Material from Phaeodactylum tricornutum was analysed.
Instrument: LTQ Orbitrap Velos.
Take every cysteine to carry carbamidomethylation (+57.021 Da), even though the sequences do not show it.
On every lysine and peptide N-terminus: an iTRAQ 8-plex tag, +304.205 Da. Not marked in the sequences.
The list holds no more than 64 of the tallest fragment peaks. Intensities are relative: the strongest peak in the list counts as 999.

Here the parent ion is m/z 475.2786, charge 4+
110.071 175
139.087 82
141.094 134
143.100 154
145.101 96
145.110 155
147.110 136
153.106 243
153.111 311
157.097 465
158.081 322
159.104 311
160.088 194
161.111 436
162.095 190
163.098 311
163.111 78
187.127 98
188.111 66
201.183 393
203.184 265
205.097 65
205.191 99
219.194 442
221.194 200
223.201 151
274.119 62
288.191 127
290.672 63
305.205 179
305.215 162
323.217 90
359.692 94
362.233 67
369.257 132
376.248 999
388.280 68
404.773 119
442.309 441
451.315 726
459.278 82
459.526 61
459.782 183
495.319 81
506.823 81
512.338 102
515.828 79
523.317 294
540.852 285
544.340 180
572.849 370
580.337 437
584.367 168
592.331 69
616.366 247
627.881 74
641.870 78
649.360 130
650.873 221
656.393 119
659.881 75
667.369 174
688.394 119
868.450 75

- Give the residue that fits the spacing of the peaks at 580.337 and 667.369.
  Between the peaks lies a gap of 87.032, matching serine (S), for which the residue mass is 87.032.

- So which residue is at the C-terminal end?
  Lysine, i.e. K.

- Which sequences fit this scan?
  1. AFGSSGGM[+15.9949]KK: 99%

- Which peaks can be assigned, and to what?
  [(451.315, "y1"), (442.309, "y2++"), (515.828, "y3++"), (544.340, "y4++"), (572.849, "y5++"), (616.366, "y6++"), (659.881, "y7++"), (688.394, "y8++"), (376.248, "b1"), (523.317, "b2"), (580.337, "b3"), (667.369, "b4"), (868.450, "b7"), (512.338, "y4-CH4SO++"), (540.852, "y5-CH4SO++"), (584.367, "y6-CH4SO++"), (627.881, "y7-CH4SO++"), (650.873, "y7-H2O++"), (656.393, "y8-CH4SO++"), (649.360, "b4-H2O"), (495.319, "a2"), (459.278, "precursor-CH4SO++++"), (305.215, "tag ion"), (459.526, "precursor-CH4SO++++ M+1")]

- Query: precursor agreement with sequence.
  The mass error is -0.3 ppm, as the calculated m/z is 475.2788.

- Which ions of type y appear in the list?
  y1, y2, y3, y4, y5, y6, y7 and y8.

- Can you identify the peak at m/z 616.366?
  At m/z 616.366 the ion is y6++, which denotes the last 6 residues (SGGMKK), charge 2+.